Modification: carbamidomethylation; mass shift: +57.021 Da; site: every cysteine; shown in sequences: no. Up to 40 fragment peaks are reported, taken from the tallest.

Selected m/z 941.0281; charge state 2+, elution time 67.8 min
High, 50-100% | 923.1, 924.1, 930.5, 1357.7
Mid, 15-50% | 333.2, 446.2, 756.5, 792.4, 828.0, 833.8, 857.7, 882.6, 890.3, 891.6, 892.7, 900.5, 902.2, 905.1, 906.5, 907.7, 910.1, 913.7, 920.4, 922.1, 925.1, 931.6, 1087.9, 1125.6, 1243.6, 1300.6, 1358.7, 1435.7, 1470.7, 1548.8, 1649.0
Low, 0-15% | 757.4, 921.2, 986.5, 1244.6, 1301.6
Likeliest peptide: IIALLGGPCTEGPGVIVSK
Confidence in the match: very high
Runners-up: none
Elemental formula: C84H145N21O25S
Precursor mass error: -1.3 ppm
Explained intensity: 39%
Backbone bonds with an ion: 10 of 18
Order taken from the database: P8-C9, T10-E11, G12-V15, V17-K19
Fragment assignments: y3 333.2, y4 446.2, y8 756.5, y8 13C 757.4, y16++ 792.4, y17++ 828.0, y10 986.5, b11 1125.6, y12 1243.6, y12 13C 1244.6, y13 1300.6, y13 13C 1301.6, y14 1357.7, y14 13C 1358.7, b15 1435.7, y15 1470.7, b16 1548.8

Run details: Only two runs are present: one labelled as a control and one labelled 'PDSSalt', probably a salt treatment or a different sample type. Enzyme: trypsin. Note that fragmentation was by CID. Low-resolution MS/MS; allow 0.5 m/z on fragment masses.